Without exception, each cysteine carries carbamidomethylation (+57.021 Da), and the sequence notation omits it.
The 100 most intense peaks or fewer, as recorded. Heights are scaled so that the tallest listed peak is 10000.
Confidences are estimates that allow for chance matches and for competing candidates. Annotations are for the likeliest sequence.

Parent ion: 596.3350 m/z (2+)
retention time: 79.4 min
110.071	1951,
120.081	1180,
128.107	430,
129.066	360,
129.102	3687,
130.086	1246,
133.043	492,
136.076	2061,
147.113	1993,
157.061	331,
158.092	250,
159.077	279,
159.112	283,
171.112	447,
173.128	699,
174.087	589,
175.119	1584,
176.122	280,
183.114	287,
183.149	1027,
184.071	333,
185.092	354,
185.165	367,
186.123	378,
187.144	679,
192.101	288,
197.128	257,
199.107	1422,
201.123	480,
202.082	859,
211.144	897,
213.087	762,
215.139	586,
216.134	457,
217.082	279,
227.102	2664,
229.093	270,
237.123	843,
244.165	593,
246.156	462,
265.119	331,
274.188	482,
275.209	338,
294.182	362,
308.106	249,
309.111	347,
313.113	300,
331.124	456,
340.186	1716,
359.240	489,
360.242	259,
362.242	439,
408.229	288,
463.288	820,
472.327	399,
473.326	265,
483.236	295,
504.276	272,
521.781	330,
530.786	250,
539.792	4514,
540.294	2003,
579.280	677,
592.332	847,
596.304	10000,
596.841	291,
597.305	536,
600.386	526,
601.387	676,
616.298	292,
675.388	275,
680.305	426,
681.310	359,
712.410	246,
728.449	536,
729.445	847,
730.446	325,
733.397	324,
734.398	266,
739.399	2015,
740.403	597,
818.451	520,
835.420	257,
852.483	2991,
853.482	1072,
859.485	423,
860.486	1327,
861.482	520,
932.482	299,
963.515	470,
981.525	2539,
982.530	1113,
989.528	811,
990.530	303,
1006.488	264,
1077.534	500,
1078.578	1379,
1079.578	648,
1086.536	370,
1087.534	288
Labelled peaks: 147.113 y1 +K, 275.209 y2 +K, 362.242 y3 +S, 463.288 y4 +T, 592.332 y5 +E, 739.399 y6 +F, 852.483 y7 +L, 981.525 y8 +E, 1078.578 y9 +P, 539.792 y9²⁺, 211.144 b2 +LP, 340.186 b3 +E, 129.102 y1-H2O, 130.086 y1-NH3, 963.515 y8-H2O, 530.786 y9-H2O²⁺, 183.149 a2, 616.298 internal PELFE, 120.081 imm F, 540.294 y9²⁺+i, 740.403 y6+i, 853.482 y7+i, 982.530 y8+i, 1079.578 y9+i
Top candidate: LPELFETSKK - 99%
Mass error: +0.6 ppm | Bonds covered: 9 of 9 | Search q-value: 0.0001 | From protein: Immunoglobulin-binding protein 1 (Igbp1, Q61249) | Species: Mus musculus

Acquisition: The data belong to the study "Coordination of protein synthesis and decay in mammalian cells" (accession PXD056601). In terms of species, the sample is from Mus musculus. Protein digestion was performed with trypsin. Instrument used: Orbitrap Exploris 480. Fragmentation used: HCD.